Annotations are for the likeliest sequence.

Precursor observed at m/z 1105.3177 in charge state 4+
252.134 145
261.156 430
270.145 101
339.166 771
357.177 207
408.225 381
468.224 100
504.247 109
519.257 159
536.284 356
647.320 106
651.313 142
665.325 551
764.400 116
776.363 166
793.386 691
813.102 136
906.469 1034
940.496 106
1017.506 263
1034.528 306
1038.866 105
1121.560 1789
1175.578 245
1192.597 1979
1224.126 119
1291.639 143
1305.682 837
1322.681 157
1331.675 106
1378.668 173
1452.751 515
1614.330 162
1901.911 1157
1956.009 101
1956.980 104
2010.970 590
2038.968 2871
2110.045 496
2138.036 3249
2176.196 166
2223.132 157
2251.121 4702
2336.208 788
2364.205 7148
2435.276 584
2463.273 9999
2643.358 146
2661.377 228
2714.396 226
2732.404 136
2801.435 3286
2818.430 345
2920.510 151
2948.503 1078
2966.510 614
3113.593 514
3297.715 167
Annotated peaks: internal PTA-H2O (252.134), y2 (261.156), internal PTA (270.145), internal PTAS (357.177), y3 (408.225), internal PTASF (504.247), y4-NH3 (519.257), y4 (536.284), y5-H2O (647.320), internal PTASFF (651.313), y5 (665.325), y6-NH3 (776.363), y6 (793.386), y7 (906.469), y8-NH3 (1017.506), y8 (1034.528), y9 (1121.560), y10-NH3 (1175.578), y10 (1192.597), b11 (1291.639), y11 (1305.682), b24-NH3++ (1322.681), b12 (1378.668), y12 (1452.751), b17 (1901.911), a18 (2010.970), b18 (2038.968), a19 (2110.045), b19 (2138.036), a20 (2223.132), b20 (2251.121), a21 (2336.208), b21 (2364.205), a22 (2435.276), b22 (2463.273), b24-H2O (2643.358), b24 (2661.377), b25-H2O (2714.396), b25 (2732.404), b26-H2O (2801.435), b27-H2O (2948.503), b27 (2966.510), b28 (3113.593), b30 (3297.715)
Matches:
1. [Acetyl]-MDAYSTRPLTLSHGSLEHVLLVPTASFFIASQLQEQFNK (99%)
Modified residues: acetylation on the N-terminus
Elemental formula: C200H309N51O60S
Cleavages seen: 21 of 38
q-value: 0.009
Observed mass: 4417.242 Da
Order not fixed by the main ion series: M1-L11, H13-E17, P23-T24, S26-F27, N38-K39

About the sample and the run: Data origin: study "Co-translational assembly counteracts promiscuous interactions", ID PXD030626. The biological material was derived from Saccharomyces cerevisiae. The sample: material: affinity pull-down eluate. The digest was prepared with trypsin. Analysis was carried out on Orbitrap Fusion Lumos. Peaks come from MaxQuant's processed lists, in which most multiply charged fragments are given as 1+.